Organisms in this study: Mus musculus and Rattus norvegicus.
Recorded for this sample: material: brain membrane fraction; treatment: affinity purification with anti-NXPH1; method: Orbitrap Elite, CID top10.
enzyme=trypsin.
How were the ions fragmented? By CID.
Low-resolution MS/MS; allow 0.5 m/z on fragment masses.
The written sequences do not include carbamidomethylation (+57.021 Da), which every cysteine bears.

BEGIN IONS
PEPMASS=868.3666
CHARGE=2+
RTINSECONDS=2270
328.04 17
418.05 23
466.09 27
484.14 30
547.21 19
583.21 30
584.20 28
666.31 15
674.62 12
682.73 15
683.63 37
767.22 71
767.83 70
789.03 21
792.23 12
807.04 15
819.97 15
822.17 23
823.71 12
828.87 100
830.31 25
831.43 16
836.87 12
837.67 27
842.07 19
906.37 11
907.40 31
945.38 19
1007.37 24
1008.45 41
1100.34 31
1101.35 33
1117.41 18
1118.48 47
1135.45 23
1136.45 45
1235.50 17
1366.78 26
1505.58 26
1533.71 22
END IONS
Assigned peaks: y4 at 418.05 | y5 +E at 547.21 | y8 +DDE at 906.37 | y9 +T at 1007.37 | y10 +Q at 1135.45 | b3 +(fo)-IAD at 328.04 | b8 at 830.31 | b9 +D at 945.38 | y10-H2O at 1117.41 | y14-H2O at 1505.58 | y15-H2O(2+) at 789.03 | b5-H2O at 484.14 | b6-H2O at 583.21 | b8 iso1 at 831.43
Peptide: (fo)-IADSSVQTDDEEGEGR
Match probability: 0.40
Observed mass: 1734.719 Da